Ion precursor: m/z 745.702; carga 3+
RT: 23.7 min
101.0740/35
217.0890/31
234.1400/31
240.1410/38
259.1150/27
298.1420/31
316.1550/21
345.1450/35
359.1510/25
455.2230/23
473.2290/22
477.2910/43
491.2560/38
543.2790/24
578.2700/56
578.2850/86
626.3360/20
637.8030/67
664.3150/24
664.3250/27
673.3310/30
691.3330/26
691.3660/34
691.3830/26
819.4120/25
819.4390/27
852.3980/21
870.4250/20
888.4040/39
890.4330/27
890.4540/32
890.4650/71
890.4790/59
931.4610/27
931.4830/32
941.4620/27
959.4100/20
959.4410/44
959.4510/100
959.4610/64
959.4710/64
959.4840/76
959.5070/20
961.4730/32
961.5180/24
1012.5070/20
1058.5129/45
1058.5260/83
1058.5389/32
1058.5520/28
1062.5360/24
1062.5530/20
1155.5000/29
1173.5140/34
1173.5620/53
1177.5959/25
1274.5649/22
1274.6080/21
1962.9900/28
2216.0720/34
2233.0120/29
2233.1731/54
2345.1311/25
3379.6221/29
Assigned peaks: 578.29 is y5; 691.37 is y6 +I; 819.41 is y7 +Q; 890.45 is y8 +A; 1062.54 is y10 +TA; 888.40 is b7; 959.46 is b8 +A; 1058.53 is b9 +V; 1173.56 is b10 +D; 1274.61 is b11 +T; 637.80 is b11(2+); 673.33 is b12(2+) +A; 473.23 is y4-H2O; 870.43 is b7-H2O; 941.46 is b8-H2O; 578.27 is b10-H2O(2+); 664.32 is b12-H2O(2+); 931.46 is a8
Sequence: EDLRSWTAVDTAAQISEQKS, fairly confident
Modifications: none | Molecular formula: C94H151N27O36 | Calculated mass: 2234.0815 Da | Explained intensity: 32% | Backbone bonds with an ion: 9 of 19 | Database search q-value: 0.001 | Protein match: HLA class I histocompatibility antigen, alpha chain E (HLA-E, P13747) | Taxon: Homo sapiens | Precursor neutral mass: 2234.084 Da | Residues the ladder does not order: E1-T7, S16-S20

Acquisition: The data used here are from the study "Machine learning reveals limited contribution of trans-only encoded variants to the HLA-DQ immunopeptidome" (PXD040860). The sample analysed here came from Homo sapiens. The sample: run type: fraction series; strain: IHW09052; material: HLA-homozygous B lymphoblastoid cells; medium: RPMI with 15% fetal bovine serum and sodium pyruvate; extract: HLA-DQ-bound peptides (SPVL3 antibody affinity eluate); fraction: RP-HPLC fraction 21. Protease: none. Acquisition instrument: TripleTOF 5600.